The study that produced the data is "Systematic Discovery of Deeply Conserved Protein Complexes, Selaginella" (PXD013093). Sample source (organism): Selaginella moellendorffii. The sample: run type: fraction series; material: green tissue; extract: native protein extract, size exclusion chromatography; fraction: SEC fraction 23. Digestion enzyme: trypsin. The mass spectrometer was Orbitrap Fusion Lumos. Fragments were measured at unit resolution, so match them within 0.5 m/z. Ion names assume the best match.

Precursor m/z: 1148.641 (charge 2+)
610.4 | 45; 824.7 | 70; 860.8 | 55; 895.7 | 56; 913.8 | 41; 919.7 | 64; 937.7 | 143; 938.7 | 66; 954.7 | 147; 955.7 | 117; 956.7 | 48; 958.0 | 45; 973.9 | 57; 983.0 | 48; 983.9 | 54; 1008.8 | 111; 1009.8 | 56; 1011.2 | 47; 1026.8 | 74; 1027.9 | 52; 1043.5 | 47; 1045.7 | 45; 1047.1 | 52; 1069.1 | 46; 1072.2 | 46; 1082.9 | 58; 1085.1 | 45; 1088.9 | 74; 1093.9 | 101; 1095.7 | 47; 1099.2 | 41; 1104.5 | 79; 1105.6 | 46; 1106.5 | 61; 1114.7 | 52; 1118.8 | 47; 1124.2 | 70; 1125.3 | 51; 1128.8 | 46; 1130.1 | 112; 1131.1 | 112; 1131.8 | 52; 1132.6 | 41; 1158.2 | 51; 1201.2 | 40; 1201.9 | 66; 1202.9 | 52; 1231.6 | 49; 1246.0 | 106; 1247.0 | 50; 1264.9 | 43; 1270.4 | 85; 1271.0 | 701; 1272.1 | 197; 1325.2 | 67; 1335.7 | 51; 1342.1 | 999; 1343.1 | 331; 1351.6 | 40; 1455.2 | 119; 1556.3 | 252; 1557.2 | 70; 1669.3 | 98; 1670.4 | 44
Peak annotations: y8 = 860.8 | y9 = 973.9 | y12 = 1271.0 | y13 = 1342.1 | y14 = 1455.2 | y15 = 1556.3 | y16 = 1669.3 | b10 = 1026.8 | b6-H2O = 610.4 | b8-H2O = 824.7 | b9-H2O = 937.7 | b10-H2O = 1008.8 | b10 isotope = 1027.9 | y12 isotope = 1272.1 | y13 isotope = 1343.1 | y15 isotope = 1557.2 | y16 isotope = 1670.4
Possible sequences:
#1 ENGLDVITIAPSLIVGELLSSR, probability 90%
PTMs: none | Explained intensity: 54% | Backbone bonds with an ion: 7 of 21 | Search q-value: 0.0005 | Measured neutral mass: 2295.267 Da | Order not shown by the fragments: E1-V6, P11-L13, V15-R22